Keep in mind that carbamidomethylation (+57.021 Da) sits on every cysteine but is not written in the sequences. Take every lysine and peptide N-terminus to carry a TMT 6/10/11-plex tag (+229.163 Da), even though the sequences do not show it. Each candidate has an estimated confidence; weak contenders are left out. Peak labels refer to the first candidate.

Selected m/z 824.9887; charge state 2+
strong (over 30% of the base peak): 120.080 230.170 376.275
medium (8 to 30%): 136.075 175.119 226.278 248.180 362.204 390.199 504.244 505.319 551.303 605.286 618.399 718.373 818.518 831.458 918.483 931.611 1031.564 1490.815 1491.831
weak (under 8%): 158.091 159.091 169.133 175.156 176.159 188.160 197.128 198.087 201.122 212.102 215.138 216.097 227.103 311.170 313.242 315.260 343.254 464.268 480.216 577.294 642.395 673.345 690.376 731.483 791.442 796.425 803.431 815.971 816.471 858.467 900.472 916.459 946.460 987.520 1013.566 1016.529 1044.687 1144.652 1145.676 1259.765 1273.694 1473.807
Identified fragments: int TL-H2O (197.13), int NT-H2O (198.09), int IS (201.12), int TL (215.14), int NT (216.10), whole tag (230.17), a1 (362.20), y1 (376.28), b1 (390.20), b2 (504.24), y2 (505.32), a3 (577.29), b3 (605.29), y3 (618.40), a4 (690.38), b4 (718.37), y4 (731.48), prec-H2O++ (815.97), prec-NH3++ (816.47), y5 (818.52), b5 (831.46), b6-H2O (900.47), b6 (918.48), y6 (931.61), b7-H2O (1013.57), b7 (1031.56), y7 (1044.69), b8 (1144.65), y9 (1259.77), b9 (1273.69)
Possible peptides:
1) CNTLISLIEK	almost certain
Mods: only the fixed ones | Elemental formula: C67[13C]8H131N15[15N]2O21S | Precursor mass error: -0.4 ppm | Bonds covered: 9 of 9 | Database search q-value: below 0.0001 | Protein match: SWI/SNF-related matrix-associated actin-dependent regulator of chromatin subfamily A member 1 (SMARCA1, P28370) | Residues: 1004-1013 | Observed mass: 1647.963 Da | Residues whose order the peaks leave open: none

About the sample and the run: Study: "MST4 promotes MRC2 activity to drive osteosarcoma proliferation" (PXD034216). Taxon: Homo sapiens. Proteolysis: trypsin. The spectra come from Orbitrap Fusion, and fragmentation was by HCD.